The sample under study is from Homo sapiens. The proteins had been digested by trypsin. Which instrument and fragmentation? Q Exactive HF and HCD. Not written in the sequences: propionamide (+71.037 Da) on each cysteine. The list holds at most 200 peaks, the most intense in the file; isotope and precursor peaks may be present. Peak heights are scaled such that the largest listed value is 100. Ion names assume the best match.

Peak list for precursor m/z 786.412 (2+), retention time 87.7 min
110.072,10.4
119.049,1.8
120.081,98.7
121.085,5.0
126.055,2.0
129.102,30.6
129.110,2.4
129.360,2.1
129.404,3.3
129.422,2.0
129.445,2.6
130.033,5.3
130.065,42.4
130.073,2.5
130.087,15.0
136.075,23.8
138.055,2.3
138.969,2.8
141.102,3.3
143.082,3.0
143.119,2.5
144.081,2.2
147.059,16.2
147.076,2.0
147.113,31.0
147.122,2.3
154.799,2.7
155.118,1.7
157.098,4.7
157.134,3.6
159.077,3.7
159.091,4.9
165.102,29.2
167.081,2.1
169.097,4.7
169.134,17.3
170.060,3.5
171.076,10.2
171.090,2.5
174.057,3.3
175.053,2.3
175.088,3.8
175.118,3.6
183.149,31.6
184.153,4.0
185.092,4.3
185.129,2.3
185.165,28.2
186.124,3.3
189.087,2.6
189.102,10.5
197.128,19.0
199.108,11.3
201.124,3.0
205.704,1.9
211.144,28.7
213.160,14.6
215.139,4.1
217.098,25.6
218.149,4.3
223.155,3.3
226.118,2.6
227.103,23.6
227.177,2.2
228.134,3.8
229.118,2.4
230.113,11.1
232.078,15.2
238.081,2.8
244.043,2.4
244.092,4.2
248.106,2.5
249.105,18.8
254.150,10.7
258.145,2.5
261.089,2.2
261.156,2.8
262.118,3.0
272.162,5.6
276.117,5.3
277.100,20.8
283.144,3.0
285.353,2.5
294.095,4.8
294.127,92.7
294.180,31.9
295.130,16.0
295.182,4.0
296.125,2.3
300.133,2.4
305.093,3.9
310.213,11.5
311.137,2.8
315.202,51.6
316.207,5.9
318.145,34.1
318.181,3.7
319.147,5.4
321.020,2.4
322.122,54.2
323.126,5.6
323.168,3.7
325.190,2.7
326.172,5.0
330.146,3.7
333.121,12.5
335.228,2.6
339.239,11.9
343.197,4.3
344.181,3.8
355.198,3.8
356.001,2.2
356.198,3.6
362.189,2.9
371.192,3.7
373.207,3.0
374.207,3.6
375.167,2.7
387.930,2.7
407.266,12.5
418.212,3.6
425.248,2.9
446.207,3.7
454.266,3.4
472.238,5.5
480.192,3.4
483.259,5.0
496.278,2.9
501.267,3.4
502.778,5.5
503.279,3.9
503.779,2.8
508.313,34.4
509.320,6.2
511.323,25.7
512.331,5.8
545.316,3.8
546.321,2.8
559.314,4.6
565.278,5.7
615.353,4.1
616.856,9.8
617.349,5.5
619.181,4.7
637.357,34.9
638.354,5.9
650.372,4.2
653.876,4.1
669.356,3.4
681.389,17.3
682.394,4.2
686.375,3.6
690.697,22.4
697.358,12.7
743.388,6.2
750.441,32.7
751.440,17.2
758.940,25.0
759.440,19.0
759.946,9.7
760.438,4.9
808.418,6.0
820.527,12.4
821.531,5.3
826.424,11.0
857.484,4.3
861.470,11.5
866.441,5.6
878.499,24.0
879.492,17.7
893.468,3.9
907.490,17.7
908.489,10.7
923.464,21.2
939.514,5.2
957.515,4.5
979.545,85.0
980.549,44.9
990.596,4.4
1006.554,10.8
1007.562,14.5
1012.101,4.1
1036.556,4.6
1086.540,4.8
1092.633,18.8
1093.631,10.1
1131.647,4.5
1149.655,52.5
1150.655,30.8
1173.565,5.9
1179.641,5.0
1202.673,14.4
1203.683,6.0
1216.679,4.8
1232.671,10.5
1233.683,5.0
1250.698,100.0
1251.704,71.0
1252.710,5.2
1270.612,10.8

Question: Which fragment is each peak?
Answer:
147.113  y1 +K
294.180  y2 +F
407.266  y3 +L
508.313  y4 +T
637.357  y5 +E
750.441  y6 +I
878.499  y7 +Q
979.545  y8 +T
1092.633  y9 +L
1149.655  y10 +G
1250.698  y11 +T
322.122  b2 +FC
480.192  b4 +TG
129.102  y1-H2O
130.087  y1-NH3
861.470  y7-NH3
1131.647  y10-H2O
294.127  a2
159.077  TG internal
197.128  LT-H2O internal
215.139  LT internal
230.113  TQ internal
254.150  TGL-H2O internal
272.162  TGL internal
325.190  LTQ-H2O internal
326.172  IET-H2O internal
333.121  CTG internal
343.197  LTQ internal
344.181  IET internal
371.192  QIE internal
373.207  TGLT internal
446.207  CTGL internal
472.238  TQIE internal
120.081  immonium F
121.085  immonium F 13C
295.130  a2 13C
295.182  y2 13C
323.126  b2 13C
509.320  y4 13C
751.440  y6 13C
980.549  y8 13C
1093.631  y9 13C
1150.655  y10 13C
1251.704  y11 13C
1252.710  y11 13C2

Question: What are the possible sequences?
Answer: FCTGLTQIETLFK
P(correct): 99%

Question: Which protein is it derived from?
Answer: Creatine kinase B-type (CKB, P12277), residues 253 to 265.

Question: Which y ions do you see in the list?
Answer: y1, y2, y3, y4, y5, y6, y7, y8, y9, y10 and y11.

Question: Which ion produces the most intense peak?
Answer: That peak, m/z 1250.698, is y11: the last 11 residues (TGLTQIETLFK), charge 1+.